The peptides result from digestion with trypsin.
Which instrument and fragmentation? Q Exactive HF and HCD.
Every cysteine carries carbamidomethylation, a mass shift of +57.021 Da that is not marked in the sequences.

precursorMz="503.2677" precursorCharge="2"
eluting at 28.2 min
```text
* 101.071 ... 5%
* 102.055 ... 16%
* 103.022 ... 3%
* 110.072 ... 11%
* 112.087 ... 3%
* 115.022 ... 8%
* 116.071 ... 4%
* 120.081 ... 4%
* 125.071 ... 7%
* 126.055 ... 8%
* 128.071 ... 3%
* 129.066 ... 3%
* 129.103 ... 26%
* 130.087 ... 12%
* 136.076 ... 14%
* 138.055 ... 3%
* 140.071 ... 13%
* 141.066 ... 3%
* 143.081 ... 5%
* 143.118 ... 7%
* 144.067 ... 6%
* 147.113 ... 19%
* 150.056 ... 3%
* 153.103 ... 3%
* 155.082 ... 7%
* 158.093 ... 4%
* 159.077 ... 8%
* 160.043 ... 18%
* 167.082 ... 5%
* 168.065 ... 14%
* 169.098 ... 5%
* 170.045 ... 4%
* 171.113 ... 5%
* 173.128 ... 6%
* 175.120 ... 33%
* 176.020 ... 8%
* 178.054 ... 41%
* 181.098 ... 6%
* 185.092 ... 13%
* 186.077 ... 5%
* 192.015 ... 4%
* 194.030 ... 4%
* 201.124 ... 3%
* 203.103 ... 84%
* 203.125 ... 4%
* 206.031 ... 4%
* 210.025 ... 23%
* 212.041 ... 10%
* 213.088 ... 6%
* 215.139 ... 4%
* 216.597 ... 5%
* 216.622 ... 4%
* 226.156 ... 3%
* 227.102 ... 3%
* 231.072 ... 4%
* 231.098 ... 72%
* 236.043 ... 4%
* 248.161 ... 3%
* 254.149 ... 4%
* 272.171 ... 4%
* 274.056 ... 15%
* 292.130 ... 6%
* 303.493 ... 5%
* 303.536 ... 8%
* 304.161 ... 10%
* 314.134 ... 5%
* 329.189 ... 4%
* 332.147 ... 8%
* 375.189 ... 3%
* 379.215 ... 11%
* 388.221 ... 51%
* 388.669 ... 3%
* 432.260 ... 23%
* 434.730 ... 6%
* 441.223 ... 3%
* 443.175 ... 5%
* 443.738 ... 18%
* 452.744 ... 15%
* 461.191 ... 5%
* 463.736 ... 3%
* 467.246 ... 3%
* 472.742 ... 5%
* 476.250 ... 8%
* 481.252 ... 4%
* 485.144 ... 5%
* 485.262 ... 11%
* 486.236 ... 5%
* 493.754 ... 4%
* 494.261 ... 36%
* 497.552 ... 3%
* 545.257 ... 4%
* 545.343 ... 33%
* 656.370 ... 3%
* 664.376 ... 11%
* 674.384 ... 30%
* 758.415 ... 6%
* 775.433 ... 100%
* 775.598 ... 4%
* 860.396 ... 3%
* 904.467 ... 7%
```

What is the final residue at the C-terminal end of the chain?
Arginine, written R.

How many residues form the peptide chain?
The peptide has 8 residues.

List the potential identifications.
TETELKER, almost certain, 99%

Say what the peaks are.
175.120 is y1; 304.161 is y2; 432.260 is y3; 545.343 is y4; 674.384 is y5; 775.433 is y6; 388.221 is y6++; 904.467 is y7; 452.744 is y7++; 231.098 is b2; 332.147 is b3; 461.191 is b4; 158.093 is y1-NH3; 656.370 is y5-H2O; 758.415 is y6-NH3; 379.215 is y6-H2O++; 443.738 is y7-H2O++; 213.088 is b2-H2O; 314.134 is b3-H2O; 443.175 is b4-H2O; 203.103 is a2; 494.261 is precursor-H2O++; 102.055 is imm. E; 112.087 is imm. R-NH3